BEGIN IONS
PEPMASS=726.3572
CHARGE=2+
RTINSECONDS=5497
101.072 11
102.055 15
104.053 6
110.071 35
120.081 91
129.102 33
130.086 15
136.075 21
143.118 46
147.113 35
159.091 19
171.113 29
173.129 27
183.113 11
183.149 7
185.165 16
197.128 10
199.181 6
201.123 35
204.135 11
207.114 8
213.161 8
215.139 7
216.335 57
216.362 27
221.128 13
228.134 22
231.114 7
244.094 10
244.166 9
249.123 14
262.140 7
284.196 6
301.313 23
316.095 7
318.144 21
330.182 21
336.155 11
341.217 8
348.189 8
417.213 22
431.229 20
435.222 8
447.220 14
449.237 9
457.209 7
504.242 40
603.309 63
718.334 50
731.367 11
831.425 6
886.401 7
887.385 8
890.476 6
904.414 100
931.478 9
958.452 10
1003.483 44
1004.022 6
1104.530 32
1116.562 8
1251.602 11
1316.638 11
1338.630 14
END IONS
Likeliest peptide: ISFTVWDVGGQDK
Confidence: 90%
Molecular formula: C66H98N16O21; Calculated mass: 1450.7092 Da; Precursor error: -6.5 ppm; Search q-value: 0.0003; Termini: one end was not made by the enzyme; Stretches of unproven order: G10-Q11
Labelled peaks:
* 904.414 = y(8)
* 120.081 = imm F
* 603.309 = y(6)
* 718.334 = y(7)
* 1003.483 = y(9)
* 504.242 = y(5)
* 147.113 = y(1)
* 201.123 = b(2)
* 129.102 = y(1)-H2O
* 1104.530 = y(10)
* 173.129 = a(2)
* 330.182 = b(3)-H2O
* 318.144 = internal-SFT-H2O
* 431.229 = b(4)-H2O
* 159.091 = imm W
* 130.086 = y(1)-NH3
* 249.123 = internal-FT
* 1338.630 = y(12)
* 447.220 = y(4)
* 221.128 = internal-FT-CO
* 101.072 = imm Q
* 1251.602 = y(11)
* 336.155 = internal-SFT
* 183.113 = b(2)-H2O
* 244.094 = internal-QD
* 449.237 = b(4)
* 435.222 = internal-SFTV
* 887.385 = y(8)-NH3
* 348.189 = b(3)
* 262.140 = y(2)
* 886.401 = y(8)-H2O
* 231.114 = internal-FT-H2O

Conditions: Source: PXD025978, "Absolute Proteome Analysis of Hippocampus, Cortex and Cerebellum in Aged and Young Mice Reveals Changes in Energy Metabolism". Taxon: Mus musculus. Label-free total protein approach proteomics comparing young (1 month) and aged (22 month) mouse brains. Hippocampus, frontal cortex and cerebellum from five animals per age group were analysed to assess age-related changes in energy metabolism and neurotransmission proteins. Experimental condition: strain: C57BL/10J; extract: SDS lysate, MED FASP LysC and trypsin digest. Proteolytic enzyme: trypsin. MS2 spectra: HCD, acquired on Q Exactive HF.